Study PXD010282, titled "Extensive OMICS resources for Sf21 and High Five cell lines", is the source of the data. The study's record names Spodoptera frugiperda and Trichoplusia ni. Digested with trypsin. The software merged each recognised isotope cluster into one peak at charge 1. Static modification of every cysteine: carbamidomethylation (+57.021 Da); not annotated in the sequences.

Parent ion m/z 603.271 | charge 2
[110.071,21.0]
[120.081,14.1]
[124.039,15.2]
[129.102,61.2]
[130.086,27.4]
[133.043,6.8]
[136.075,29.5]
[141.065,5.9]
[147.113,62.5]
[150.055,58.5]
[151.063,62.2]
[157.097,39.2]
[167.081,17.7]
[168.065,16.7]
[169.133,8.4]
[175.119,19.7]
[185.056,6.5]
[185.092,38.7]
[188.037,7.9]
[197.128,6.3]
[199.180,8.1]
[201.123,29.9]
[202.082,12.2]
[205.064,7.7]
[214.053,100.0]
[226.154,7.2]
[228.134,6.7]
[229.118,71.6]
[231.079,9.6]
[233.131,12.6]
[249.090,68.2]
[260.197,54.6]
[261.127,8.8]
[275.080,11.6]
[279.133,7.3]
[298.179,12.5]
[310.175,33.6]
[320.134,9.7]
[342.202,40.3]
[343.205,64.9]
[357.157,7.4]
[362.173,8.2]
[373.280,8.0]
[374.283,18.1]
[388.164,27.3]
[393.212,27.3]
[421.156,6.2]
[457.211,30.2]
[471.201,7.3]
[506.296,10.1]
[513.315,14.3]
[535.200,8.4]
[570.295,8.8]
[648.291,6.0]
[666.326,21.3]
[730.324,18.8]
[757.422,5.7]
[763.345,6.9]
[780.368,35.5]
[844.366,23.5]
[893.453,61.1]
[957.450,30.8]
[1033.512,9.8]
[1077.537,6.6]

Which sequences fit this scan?
1) TM[+15.9949]LNCLM[+15.9949]YK (confident)

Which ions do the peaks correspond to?
b2 249.09, y1 147.11, y1-H2O 129.10, y7-CH4SO 893.45, b2-CH4SO 185.09, y6-CH4SO 780.37, y2 310.18, y7 957.45, y3 457.21, immonium Y 136.08, y1-NH3 130.09, int(LNC) 388.16, y3-CH4SO 393.21, y6 844.37, y5-CH4SO 666.33, y5 730.32, y4-CH4SO 506.30, b2-H2O 231.08, y4 570.30, int(M[+15.9949]LNC) 535.20, b3 362.17, immonium C(cam) 133.04, int(CLM[+15.9949]) 421.16